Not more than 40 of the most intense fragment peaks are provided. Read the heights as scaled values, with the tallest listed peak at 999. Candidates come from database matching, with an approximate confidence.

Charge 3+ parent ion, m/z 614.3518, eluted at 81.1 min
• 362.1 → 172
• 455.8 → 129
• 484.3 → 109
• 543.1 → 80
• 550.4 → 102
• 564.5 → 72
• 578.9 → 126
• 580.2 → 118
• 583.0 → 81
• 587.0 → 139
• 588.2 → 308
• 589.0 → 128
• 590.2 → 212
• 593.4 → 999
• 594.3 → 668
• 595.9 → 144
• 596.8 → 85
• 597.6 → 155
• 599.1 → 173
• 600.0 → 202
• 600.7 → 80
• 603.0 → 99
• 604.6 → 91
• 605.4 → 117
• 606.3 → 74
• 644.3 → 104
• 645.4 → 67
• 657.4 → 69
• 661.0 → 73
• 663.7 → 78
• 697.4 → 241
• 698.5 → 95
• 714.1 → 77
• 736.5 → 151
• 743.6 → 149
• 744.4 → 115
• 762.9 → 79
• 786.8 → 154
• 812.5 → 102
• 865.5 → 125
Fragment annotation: y6 (644.3), y7 +V (743.6), y11++ (564.5), y16++ (786.8), b6 (657.4), b7 +G (714.1), b9++ +PV (455.8), b10++ +G (484.3), b15++ (762.9), b16++ +V (812.5)
Plausible peptides:
1. [Carbamidomethyl]-VLVC[Carbamidomethyl]GAGPVGMVTLLVAK, probability 30%

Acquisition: Digestion: trypsin. MS/MS fragmentation: CID. Low-resolution MS/MS; allow 0.5 m/z on fragment masses.